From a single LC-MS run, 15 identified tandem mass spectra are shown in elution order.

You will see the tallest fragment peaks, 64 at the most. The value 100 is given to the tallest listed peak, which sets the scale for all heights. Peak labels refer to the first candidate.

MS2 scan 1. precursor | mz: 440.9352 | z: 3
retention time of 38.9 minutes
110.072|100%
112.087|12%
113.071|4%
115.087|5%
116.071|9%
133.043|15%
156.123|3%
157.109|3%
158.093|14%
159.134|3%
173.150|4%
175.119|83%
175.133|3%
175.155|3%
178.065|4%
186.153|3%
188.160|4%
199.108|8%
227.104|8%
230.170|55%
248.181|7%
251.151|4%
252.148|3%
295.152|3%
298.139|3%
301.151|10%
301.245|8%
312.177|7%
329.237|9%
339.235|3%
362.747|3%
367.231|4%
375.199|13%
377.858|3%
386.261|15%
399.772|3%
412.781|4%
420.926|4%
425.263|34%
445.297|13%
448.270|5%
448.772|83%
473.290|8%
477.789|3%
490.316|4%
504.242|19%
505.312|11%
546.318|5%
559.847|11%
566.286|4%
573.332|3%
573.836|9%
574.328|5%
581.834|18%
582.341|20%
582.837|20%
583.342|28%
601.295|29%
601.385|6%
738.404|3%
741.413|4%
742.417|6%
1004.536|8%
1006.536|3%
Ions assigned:
110.072: immonium H
112.087: immonium R-NH3
157.109: y1-H2O
158.093: y1-NH3
175.119: y1
230.170: tag ion
251.151: int LH
295.152: y2-NH3
312.177: y2
339.235: a1
362.747: b2++
367.231: b1
425.263: y3
448.772: b4++
477.789: y6++
505.312: b5++
573.836: b6++
Proposed sequence: (+229.16)-HK(+229.16)GDLHR
ID confidence: very likely
Precursor mass error: +0.7 ppm
Source protein: Complement C5 (C5, A0ABI7X0N2)

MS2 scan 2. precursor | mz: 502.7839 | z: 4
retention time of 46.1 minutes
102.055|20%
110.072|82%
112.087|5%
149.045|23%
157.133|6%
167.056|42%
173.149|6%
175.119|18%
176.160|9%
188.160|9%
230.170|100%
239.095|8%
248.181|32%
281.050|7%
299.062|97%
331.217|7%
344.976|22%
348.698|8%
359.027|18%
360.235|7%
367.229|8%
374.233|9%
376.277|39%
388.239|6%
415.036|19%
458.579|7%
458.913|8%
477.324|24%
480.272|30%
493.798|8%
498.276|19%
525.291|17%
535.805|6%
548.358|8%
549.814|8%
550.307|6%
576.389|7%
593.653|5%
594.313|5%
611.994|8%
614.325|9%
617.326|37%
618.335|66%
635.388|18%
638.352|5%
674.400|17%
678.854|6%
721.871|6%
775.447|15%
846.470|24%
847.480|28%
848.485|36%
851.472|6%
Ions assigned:
102.055: immonium E
112.087: immonium R-NH3
230.170: tag ion
374.233: b2++
376.277: y1
458.579: b7+++
458.913: b7+++ isotope
477.324: y2
480.272: b4++
498.276: parent-H2O++++
525.291: y7++
548.358: y3
549.814: b5-NH3++
614.325: b6-NH3++
635.388: y4
678.854: b7-NH3++
721.871: b8-H2O++
Proposed sequence: (+229.16)-K(+229.16)C(+57.02)PDREESATK(+229.16)
ID confidence: near certain
Precursor mass error: +1.9 ppm
Source protein: Plasminogen (PLG, A0ABI7ZLQ3)

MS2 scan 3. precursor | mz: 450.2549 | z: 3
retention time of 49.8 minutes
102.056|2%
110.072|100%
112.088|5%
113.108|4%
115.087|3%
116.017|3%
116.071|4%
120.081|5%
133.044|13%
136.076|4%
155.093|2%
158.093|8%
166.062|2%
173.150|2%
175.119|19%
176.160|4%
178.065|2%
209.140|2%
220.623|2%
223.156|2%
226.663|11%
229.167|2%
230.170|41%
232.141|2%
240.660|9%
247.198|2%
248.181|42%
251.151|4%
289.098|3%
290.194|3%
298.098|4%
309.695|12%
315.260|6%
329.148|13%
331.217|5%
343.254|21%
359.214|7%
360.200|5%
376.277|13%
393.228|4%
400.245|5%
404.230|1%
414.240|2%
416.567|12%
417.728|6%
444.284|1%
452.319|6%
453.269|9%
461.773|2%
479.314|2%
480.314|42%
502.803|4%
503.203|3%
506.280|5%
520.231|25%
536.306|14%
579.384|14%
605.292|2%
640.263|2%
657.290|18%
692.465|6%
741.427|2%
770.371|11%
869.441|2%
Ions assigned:
110.072: immonium H
112.088: immonium R-NH3
133.044: immonium C(cam)
158.093: y1-NH3
175.119: y1
223.156: int LH-CO
230.170: tag ion
232.141: y2
240.660: b2++
251.151: int LH
289.098: int C(+57.02)Q
290.194: b3++
298.098: int HC(+57.02)
315.260: a1
329.148: y5++
343.254: b1
360.200: y3
452.319: a2
480.314: b2
503.203: y4-NH3
520.231: y4
579.384: b3
640.263: y5-NH3
657.290: y5
692.465: b4
770.371: y6
869.441: y7
Proposed sequence: (+229.16)-LHVLHC(+57.02)QGR
ID confidence: near certain
Precursor mass error: +2.4 ppm
Source protein: Complement component C7 (C7, A0ABI7YWA4)

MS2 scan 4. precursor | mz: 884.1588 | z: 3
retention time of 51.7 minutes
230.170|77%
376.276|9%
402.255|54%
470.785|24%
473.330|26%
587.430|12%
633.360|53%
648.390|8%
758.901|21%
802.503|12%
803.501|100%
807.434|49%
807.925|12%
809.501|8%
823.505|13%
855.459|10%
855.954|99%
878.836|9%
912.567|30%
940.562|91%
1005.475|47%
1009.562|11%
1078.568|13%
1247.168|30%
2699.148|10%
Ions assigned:
230.170: tag ion
376.276: y1
402.255: b3++
470.785: b4++
473.330: y2
587.430: b1
633.360: y3
758.901: y9++
803.501: b3
807.434: y10++
823.505: b9++
855.954: y11++
912.567: a4
940.562: b4
1005.475: y6
1009.562: b12++
Proposed sequence: (+229.16)-K(+229.16)TDHPPGPK(+229.16)PC(+57.02)DC(+57.02)PK(+229.16)
ID confidence: near certain
Precursor mass error: +0.1 ppm

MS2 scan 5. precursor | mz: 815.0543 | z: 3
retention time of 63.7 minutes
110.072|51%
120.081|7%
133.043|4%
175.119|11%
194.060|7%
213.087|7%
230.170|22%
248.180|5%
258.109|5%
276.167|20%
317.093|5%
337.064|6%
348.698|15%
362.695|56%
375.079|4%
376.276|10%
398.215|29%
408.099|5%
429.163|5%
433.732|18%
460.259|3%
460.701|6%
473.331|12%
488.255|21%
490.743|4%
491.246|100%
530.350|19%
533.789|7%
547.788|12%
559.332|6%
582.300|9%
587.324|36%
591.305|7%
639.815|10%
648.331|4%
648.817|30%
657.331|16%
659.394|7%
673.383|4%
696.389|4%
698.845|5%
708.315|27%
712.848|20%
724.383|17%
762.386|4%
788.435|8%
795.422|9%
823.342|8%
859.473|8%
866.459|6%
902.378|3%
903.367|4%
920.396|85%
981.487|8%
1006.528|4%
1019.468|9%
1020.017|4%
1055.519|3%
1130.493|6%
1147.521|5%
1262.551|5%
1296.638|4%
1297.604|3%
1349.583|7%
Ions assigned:
110.072: immonium H
175.119: y1
213.087: int PD
230.170: tag ion
258.109: int AAD
276.167: y2
362.695: b4++
398.215: b5++
429.163: int PDTD
433.732: b6++
460.259: a2
460.701: y8++
488.255: b2
491.246: b7++
547.788: b8++
559.332: a3
582.300: b9-H2O++
587.324: b3
591.305: b9++
639.815: b10-H2O++
648.817: b10++
696.389: a4
708.315: y6
712.848: b11++
724.383: b4
762.386: b12++
795.422: b5
823.342: y7
866.459: b6
902.378: y8-H2O
903.367: y8-NH3
920.396: y8
981.487: b7
1019.468: y9
1130.493: y10-NH3
1147.521: y10
1262.551: y11
1296.638: b10
1349.583: y12
Proposed sequence: (+229.16)-EEVHAADLSDQVPDTDSETR
ID confidence: near certain
Precursor mass error: +2.5 ppm
Source protein: Complement C3 (C3, A0ABI8ASK7)

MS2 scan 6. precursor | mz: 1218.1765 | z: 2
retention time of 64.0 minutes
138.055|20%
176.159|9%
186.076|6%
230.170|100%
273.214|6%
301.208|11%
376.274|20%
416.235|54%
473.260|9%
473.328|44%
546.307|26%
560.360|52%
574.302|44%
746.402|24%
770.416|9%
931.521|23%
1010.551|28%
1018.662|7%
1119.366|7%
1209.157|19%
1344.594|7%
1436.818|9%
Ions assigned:
230.170: tag ion
273.214: a1
301.208: b1
376.274: y1
416.235: b2
473.260: b3
546.307: a4
560.360: y3
574.302: b4
770.416: b6
931.521: y13++
1010.551: y15++
1018.662: y5
1209.157: parent-H2O++
1436.818: y9
Proposed sequence: (+229.16)-ADGTPVTQGMETTK(+229.16)PSK(+229.16)
ID confidence: near certain
Precursor mass error: +1.6 ppm
Source protein: IgG lambda chain constant region (A0A291NH81)

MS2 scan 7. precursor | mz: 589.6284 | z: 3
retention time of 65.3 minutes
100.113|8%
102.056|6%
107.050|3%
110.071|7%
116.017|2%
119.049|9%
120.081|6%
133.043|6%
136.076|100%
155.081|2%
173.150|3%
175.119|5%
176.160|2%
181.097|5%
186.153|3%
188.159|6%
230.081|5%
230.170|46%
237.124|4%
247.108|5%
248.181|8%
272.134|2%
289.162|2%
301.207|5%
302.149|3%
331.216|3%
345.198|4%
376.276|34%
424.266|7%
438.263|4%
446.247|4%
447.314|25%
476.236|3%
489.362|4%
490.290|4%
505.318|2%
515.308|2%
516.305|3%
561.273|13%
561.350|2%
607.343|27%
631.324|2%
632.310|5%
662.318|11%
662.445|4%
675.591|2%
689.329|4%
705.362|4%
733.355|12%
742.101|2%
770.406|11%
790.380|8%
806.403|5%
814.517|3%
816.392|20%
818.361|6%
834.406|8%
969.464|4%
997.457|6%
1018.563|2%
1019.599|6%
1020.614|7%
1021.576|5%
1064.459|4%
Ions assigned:
102.056: immonium E
133.043: immonium C(cam)
136.076: immonium Y
230.170: tag ion
331.216: b1
376.276: y1
447.314: y2
607.343: y3
705.362: a5
733.355: b5
770.406: y4
806.403: a6
816.392: b6-H2O
834.406: b6
997.457: b7
Proposed sequence: (+229.16)-TEDTGTYYC(+57.02)AK(+229.16)
ID confidence: near certain
Precursor mass error: +2.0 ppm
Source protein: IgH variable region (A0A291NGW5)

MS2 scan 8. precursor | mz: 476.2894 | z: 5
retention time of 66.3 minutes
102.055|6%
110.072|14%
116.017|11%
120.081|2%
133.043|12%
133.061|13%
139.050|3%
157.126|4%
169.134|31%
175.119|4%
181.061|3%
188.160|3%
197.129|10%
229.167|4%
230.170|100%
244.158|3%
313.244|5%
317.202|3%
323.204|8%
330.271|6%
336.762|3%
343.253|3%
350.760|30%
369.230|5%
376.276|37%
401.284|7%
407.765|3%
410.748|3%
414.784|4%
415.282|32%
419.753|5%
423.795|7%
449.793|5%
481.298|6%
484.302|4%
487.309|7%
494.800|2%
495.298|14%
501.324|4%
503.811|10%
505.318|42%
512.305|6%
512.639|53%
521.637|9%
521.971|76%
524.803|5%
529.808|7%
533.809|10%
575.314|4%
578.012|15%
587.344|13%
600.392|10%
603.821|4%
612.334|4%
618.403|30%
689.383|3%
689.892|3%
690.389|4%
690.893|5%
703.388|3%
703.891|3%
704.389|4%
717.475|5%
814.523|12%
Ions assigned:
102.055: immonium E
133.043: immonium C(cam)
169.134: int PV-CO
197.129: int PV
230.170: tag ion
244.158: y2-H2O++
343.253: b1
350.760: b2++
376.276: y1
407.765: y5++
415.282: b3++
487.309: y2-H2O
495.298: b4++
505.318: y2
521.971: b7+++
575.314: b5++
587.344: b9+++
600.392: y3-H2O
603.821: b6++
618.403: y3
717.475: y4
814.523: y5
Proposed sequence: (+229.16)-LK(+229.16)EC(+57.02)C(+57.02)GK(+229.16)PVLEK(+229.16)
ID confidence: near certain
Precursor mass error: +2.6 ppm
Source protein: Albumin (ALB, P49064)

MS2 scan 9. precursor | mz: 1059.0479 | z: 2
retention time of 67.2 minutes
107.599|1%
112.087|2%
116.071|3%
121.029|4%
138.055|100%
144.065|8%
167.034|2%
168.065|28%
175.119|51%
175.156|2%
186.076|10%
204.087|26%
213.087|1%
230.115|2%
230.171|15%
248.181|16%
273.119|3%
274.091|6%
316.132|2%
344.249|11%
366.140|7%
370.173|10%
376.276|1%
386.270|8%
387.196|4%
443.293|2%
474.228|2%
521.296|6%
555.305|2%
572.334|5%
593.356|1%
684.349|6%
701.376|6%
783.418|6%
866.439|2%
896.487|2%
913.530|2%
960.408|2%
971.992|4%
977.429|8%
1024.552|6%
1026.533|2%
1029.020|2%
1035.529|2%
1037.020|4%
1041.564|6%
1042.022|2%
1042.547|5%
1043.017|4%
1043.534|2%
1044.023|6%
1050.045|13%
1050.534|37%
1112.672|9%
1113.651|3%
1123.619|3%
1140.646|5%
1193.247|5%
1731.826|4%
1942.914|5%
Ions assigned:
112.087: immonium R-NH3
175.119: y1
230.171: tag ion
273.119: y2-NH3
316.132: int PMS
370.173: y3-NH3
386.270: b1
387.196: y3
443.293: b2
474.228: y4
555.305: b3-NH3
572.334: b3
684.349: b4-NH3
701.376: b4
783.418: b5-NH3
896.487: b6-NH3
913.530: b6
960.408: y9-NH3
971.992: b16++
977.429: y9
1024.552: b7-NH3
1050.045: parent-H2O++
1050.534: parent-NH3++
1123.619: b8-NH3
1140.646: b8
1731.826: y16
Proposed sequence: (+229.16)-RGEEVLQVPMSSTSPDR
ID confidence: near certain
Precursor mass error: +1.3 ppm
Source protein: Ig-like domain-containing protein (A1BG, A0ABI8APP3)

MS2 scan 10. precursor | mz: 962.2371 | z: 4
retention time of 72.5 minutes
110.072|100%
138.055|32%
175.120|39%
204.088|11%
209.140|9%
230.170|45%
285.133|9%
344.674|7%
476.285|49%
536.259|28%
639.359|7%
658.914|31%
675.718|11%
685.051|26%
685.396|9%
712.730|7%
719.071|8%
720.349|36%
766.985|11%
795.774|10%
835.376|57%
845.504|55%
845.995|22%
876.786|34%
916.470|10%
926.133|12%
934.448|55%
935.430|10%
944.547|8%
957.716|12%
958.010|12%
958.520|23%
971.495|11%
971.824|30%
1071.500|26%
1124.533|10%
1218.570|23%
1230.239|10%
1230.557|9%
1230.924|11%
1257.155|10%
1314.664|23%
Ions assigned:
110.072: immonium H
175.120: y1
230.170: tag ion
285.133: int FH
476.285: y4
536.259: y9++
639.359: b10+++
658.914: b5++
685.051: b11+++
720.349: y6
835.376: y7
845.504: b8++
876.786: b16+++
934.448: y8
957.716: parent-H2O++++
971.495: b18+++
971.824: b18+++ isotope
1071.500: y9
1218.570: y10
1257.155: b15++
1314.664: b16++
Proposed sequence: (+229.16)-GK(+229.16)WEK(+229.16)PFEPEHTTEEDFHVDEDTTVR
ID confidence: very likely
Precursor mass error: +1.0 ppm
Source protein: Serpin domain-containing protein (SERPINA4, A0ABI7Y024)

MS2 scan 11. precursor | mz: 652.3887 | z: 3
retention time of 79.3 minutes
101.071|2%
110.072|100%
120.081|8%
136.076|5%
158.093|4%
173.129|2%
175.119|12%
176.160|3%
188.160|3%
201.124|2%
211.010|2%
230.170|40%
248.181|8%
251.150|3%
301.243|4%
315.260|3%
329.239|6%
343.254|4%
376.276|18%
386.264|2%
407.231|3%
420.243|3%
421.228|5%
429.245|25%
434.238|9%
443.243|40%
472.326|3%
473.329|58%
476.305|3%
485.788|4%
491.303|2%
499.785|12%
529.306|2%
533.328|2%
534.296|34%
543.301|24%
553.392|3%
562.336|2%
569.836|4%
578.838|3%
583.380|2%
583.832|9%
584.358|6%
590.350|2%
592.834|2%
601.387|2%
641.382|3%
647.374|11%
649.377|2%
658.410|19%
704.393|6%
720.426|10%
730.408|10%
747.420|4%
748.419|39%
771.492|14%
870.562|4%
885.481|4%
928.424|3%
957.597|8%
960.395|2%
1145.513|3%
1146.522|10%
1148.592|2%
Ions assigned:
101.071: immonium Q
110.072: immonium H
120.081: immonium F
173.129: int LS-CO
201.124: int LS
230.170: tag ion
251.150: int HL
301.243: a1
329.239: b1
376.276: y1
434.238: b7-H2O++
443.243: b7++
473.329: y2
476.305: b2
499.785: b8++
533.328: b3
534.296: b9-H2O++
543.301: b9++
583.380: y3-H2O
583.832: b10-H2O++
584.358: y3-NH3
590.350: b4
592.834: b10++
601.387: y3
641.382: y4-NH3
647.374: b5
649.377: b11++
658.410: y4
720.426: a6
730.408: b6-H2O
748.419: b6
771.492: y5
870.562: y6
885.481: b7
957.597: y7
Proposed sequence: (+229.16)-VFGGGTHLSVLGQPK(+229.16)
ID confidence: near certain
Precursor mass error: +1.9 ppm

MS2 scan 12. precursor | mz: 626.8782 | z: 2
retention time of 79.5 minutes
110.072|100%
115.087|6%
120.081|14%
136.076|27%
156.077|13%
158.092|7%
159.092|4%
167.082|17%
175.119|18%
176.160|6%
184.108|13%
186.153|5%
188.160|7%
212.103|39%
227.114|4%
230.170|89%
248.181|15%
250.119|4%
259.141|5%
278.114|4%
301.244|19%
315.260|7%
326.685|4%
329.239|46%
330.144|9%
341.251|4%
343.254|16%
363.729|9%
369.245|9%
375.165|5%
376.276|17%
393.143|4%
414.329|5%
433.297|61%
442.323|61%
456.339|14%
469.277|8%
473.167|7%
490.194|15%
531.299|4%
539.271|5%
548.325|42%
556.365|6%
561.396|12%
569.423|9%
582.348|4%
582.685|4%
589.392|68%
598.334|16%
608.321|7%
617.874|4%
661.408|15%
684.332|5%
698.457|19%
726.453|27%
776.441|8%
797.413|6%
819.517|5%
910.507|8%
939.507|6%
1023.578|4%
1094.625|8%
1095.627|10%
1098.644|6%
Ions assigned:
136.076: immonium Y
158.092: y1-NH3
175.119: y1
230.170: tag ion
259.141: y2-NH3
315.260: a1
343.254: b1
456.339: b2
569.423: b3
617.874: parent-H2O++
684.332: y6
797.413: y7
819.517: b5
910.507: y8
Proposed sequence: (+229.16)-LLIYSASTR
ID confidence: very likely
Precursor mass error: +2.3 ppm

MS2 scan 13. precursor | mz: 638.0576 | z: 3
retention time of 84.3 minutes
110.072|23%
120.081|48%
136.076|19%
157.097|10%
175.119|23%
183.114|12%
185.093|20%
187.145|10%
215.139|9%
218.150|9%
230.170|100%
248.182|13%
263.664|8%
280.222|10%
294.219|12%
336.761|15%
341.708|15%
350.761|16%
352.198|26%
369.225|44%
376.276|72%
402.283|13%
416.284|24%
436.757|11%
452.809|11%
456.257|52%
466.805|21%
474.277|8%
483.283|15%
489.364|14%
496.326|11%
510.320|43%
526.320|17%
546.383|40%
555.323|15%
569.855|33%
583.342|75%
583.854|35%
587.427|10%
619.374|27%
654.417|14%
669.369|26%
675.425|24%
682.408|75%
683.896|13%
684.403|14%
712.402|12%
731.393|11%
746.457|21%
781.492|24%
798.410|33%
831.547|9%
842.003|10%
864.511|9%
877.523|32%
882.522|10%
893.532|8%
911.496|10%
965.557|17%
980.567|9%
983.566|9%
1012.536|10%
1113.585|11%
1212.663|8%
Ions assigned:
120.081: immonium F
230.170: tag ion
294.219: b1++
350.761: b2++
376.276: y1
416.284: b3++
466.805: b4++
489.364: y2
510.320: b5++
546.383: y3
583.854: b6++
587.427: b1
619.374: b7++
675.425: y4
683.896: b8++
684.403: b8++ isotope
712.402: b9++
746.457: y5
831.547: b3
893.532: y6
980.567: y7
1212.663: y9
Proposed sequence: (+229.16)-K(+229.16)LMTSFAEGLK(+229.16)
ID confidence: near certain
Precursor mass error: +2.0 ppm
Source protein: Apolipoprotein C-I (APOC1, P0DM82)

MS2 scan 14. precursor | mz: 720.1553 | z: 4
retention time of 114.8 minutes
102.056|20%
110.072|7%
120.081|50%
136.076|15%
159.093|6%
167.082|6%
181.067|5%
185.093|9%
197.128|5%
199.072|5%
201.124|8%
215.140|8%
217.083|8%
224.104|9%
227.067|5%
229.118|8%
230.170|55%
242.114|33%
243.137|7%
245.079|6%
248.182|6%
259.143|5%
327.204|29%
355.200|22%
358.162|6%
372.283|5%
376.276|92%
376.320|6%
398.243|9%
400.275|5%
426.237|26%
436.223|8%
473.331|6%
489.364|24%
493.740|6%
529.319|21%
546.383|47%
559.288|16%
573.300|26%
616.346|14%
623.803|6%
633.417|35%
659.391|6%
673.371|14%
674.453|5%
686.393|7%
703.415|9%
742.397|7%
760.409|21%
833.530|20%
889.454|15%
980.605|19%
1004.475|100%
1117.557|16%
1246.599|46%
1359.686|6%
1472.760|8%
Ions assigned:
102.056: immonium E
120.081: immonium F
167.082: int PS-H2O
185.093: int PS
199.072: int ES-H2O
201.124: int IS
217.083: int ES
224.104: int PSG-H2O
227.067: int ED-H2O
229.118: int DL
230.170: tag ion
242.114: int PSG
245.079: int ED
355.200: int LPSG
358.162: int EDL
372.283: a2
376.276: y1
400.275: b2
426.237: int PSGLA
489.364: y2
529.319: b3
546.383: y3
573.300: int PSGLAF
616.346: b4
633.417: y4
673.371: b5
703.415: y12++
742.397: b6-H2O
760.409: b6
833.530: y6
889.454: b7
980.605: y7
1004.475: b8
1117.557: b9
1246.599: b10
1359.686: b11
1472.760: b12
Proposed sequence: (+229.16)-GIESGSEDLEILPSGLAFISSGLK(+229.16)
ID confidence: near certain
Precursor mass error: +4.6 ppm
Source protein: Paraoxonase (PON1, A0ABI7WBS0)

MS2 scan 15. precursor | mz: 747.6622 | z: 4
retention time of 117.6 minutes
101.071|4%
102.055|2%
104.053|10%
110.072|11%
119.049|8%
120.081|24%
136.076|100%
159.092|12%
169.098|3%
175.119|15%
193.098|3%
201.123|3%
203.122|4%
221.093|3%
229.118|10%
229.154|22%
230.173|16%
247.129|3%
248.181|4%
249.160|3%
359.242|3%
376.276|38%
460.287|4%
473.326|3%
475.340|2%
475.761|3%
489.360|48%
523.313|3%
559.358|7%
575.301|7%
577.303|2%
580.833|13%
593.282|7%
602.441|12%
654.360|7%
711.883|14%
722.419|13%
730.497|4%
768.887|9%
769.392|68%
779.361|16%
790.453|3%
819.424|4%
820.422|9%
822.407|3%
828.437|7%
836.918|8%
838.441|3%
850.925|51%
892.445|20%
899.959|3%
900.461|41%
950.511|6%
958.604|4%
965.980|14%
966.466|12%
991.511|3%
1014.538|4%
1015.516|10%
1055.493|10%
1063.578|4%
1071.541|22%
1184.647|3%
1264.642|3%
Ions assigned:
101.071: immonium Q
102.055: immonium E
104.053: immonium M
120.081: immonium F
136.076: immonium Y
201.123: int LS
229.118: int VE
376.276: y1
489.360: y2
523.313: b5++
580.833: b6++
602.441: y3
654.360: b7++
711.883: b8++
730.497: y4
769.392: b9++
850.925: b10++
900.461: b11++
958.604: y6
965.980: b12++
1015.516: b13++
1071.541: y16-NH3++
Proposed sequence: (+229.16)-K(+229.16)ELSEDFDDYVMVVEQIIK(+229.16)
ID confidence: near certain
Precursor mass error: +0.5 ppm
Source protein: Complement C3 (C3, A0ABI8ASK7)
Probably mixed in: (+229.16)-M(+15.99)DTWLYLGYEYVTALR (3+), giving y1 175.119, y3 359.242, y4 460.287, y5 559.358, b3 593.282, y6 722.419, b4 779.361, b5 892.445

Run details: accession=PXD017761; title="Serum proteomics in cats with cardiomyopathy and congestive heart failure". Sample from Felis catus. Sample details: material: serum. The proteins underwent trypsin digestion. The peptides were measured on Q Exactive.